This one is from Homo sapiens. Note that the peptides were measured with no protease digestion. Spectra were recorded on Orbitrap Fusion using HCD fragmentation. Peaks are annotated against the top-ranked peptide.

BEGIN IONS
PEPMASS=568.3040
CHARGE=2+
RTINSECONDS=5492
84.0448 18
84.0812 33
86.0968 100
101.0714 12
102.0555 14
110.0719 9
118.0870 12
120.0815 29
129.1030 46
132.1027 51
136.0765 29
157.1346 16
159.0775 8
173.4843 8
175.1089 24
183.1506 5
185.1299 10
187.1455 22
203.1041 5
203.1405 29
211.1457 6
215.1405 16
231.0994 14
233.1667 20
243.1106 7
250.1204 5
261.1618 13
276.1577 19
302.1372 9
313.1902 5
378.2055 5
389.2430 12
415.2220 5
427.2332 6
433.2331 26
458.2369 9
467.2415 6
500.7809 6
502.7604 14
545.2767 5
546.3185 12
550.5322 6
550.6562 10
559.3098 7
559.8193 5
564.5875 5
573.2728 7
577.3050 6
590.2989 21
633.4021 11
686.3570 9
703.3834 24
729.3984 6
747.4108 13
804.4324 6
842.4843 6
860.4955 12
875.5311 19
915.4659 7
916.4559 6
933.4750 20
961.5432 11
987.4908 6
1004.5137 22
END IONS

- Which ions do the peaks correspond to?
  132.1027: y1
203.1405: y2
433.2331: y4
546.3185: y5
185.1299: b2
313.1902: b3
427.2332: b4
590.2989: b5
703.3834: b6
804.4324: b7
933.4750: b8
1004.5137: b9
415.2220: y4-H2O
573.2728: b5-NH3
686.3570: b6-NH3
915.4659: b8-H2O
916.4559: b8-NH3
987.4908: b9-NH3
157.1346: a2
187.1455: int LT-CO
203.1041: int TE-CO
215.1405: int LT
231.0994: int TE
243.1106: int QN
302.1372: int TEA
378.2055: int YLT
84.0448: imm E-H2O
86.0968: imm L/I
101.0714: imm Q
102.0555: imm E
136.0765: imm Y

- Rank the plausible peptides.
  ALQNYLTEAL [99%]